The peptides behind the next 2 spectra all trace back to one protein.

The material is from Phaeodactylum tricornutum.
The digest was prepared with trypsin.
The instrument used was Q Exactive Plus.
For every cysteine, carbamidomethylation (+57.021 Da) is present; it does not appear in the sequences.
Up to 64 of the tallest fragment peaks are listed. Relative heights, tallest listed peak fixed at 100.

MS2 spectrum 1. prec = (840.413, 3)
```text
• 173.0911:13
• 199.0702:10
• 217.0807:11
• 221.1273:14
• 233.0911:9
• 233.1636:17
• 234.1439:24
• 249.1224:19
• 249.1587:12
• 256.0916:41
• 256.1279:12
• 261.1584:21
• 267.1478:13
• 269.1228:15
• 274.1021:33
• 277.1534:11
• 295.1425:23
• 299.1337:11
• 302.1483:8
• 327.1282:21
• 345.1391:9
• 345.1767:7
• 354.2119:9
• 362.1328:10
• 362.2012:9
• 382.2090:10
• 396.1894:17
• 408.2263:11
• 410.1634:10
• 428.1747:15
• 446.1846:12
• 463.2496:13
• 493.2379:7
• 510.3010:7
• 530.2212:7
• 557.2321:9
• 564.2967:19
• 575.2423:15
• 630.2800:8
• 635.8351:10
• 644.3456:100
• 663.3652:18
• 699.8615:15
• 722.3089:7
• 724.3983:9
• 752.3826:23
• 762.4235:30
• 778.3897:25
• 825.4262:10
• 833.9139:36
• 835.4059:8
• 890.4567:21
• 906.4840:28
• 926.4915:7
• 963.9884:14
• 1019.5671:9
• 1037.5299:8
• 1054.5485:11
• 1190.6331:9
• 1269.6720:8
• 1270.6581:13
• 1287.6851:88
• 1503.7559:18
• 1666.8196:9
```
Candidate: GDTATFFLYSEPGNIKDVTTQSK
Chance of being right: 99%
Not ruled out: none
Marked peaks: 173.09 is y3-NH3 2+, 199.07 is int(DT-H2O), 217.08 is int(DT), 221.13 is int(TF-CO), 233.16 is int(FL-CO), 234.14 is y2, 249.12 is int(TF), 249.16 is int(LY-CO), 256.09 is b3-H2O, 261.16 is int(FL), 267.15 is int(FF-CO), 269.12 is int(PGN), 274.10 is b3, 277.15 is int(LY), 295.14 is int(FF), 327.13 is b4-H2O, 345.14 is b4, 345.18 is y3-NH3, 362.20 is y3, 382.21 is int(PGNI), 396.19 is int(TFF), 408.23 is int(FFL), 428.17 is b5-H2O, 446.18 is b5, 463.25 is y4, 510.30 is int(PGNIK), 564.30 is y5, 575.24 is b6-H2O, 635.84 is y12-NH3 2+, 644.35 is y12 2+, 663.37 is y6, 699.86 is y13-H2O 2+, 722.31 is b7-H2O, 752.38 is y14 2+, 778.39 is y7, 833.91 is y15 2+, 890.46 is y16 2+, 906.48 is y8, 963.99 is y17 2+, 1019.57 is y9, 1037.53 is y18 2+, 1190.63 is y11, 1269.67 is y12-H2O, 1270.66 is y12-NH3, 1287.69 is y12, 1503.76 is y14, 1666.82 is y15

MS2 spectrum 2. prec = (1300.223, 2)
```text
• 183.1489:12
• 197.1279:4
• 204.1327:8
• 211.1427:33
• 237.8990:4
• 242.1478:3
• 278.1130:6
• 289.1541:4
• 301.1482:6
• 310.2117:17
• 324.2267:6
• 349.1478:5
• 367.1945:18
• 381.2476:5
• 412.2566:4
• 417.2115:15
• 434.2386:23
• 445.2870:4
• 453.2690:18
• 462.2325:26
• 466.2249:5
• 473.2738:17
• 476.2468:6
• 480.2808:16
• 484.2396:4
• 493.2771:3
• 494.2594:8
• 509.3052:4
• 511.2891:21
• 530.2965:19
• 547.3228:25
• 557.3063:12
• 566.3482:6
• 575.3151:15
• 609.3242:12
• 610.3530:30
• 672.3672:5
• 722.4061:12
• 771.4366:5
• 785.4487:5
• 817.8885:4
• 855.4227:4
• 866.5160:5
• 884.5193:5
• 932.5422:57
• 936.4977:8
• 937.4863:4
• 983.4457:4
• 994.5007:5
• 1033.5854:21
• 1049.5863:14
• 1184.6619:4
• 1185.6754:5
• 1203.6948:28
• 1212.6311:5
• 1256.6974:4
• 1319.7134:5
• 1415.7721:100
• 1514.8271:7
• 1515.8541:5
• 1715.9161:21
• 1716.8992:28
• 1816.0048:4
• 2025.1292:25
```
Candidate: LAGYGLPLVSNVPDGLTPLLEIYGK
Chance of being right: 99%
Not ruled out: none
Marked peaks: 183.15 is int(LP-CO), 197.13 is int(VP), 204.13 is y2, 211.14 is int(LP), 242.15 is b3, 278.11 is int(GYG), 301.15 is int(VSN), 310.21 is int(PLV), 324.23 is int(LPL), 349.15 is int(AGYG), 367.19 is y3, 381.25 is int(GLPL), 434.24 is a5, 453.27 is int(PLLE), 462.23 is b5, 480.28 is y4, 484.24 is int(PDGLT), 511.29 is int(PLVSN), 547.32 is a6, 557.31 is b6-H2O, 566.35 is int(PLLEI), 575.32 is b6, 609.32 is y5, 610.35 is int(PLVSNV), 672.37 is b7, 722.41 is y6, 785.45 is b8, 866.52 is b9-H2O, 884.52 is b9, 932.54 is y8, 1033.59 is y9, 1184.66 is b12, 1185.68 is y11-H2O, 1203.69 is y11, 1415.77 is y13, 1514.83 is y14, 1715.92 is y16, 2025.13 is y19

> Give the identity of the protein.
PsbP C-terminal domain-containing protein (PTTT1_LOCUS44859, A0A8J9T4G4).

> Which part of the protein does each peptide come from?
LAGYGLPLVSNVPDGLTPLLEIYGK (109-133), GDTATFFLYSEPGNIKDVTTQSK (174-196).

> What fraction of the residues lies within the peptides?
They account for 48 of the protein's 315 residues (15%).